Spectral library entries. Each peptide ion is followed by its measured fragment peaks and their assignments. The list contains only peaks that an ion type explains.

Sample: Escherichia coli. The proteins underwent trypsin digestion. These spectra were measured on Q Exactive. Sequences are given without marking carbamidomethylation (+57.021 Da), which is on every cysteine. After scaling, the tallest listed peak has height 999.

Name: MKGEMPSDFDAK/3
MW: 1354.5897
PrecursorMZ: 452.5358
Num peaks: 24
104.05 434 immonium M
120.08 355 immonium F
129.10 999 y1-H2O
130.09 252 y1-NH3
147.11 242 y1
200.14 139 y2-H2O
218.15 627 y2
260.14 55 b2
282.11 91 internal PSD-H2O
300.12 135 internal PSD
315.17 57 y3-H2O
318.11 101 internal GEM
333.18 152 y3
378.13 108 internal DFD
390.18 90 y7++
446.21 261 b4
465.16 61 internal SDFD
480.25 190 y4
562.22 132 internal PSDFD
577.25 152 b5
595.27 236 y5
633.25 47 internal PSDFDA
682.30 204 y6
779.36 196 y7
P(correct): 99%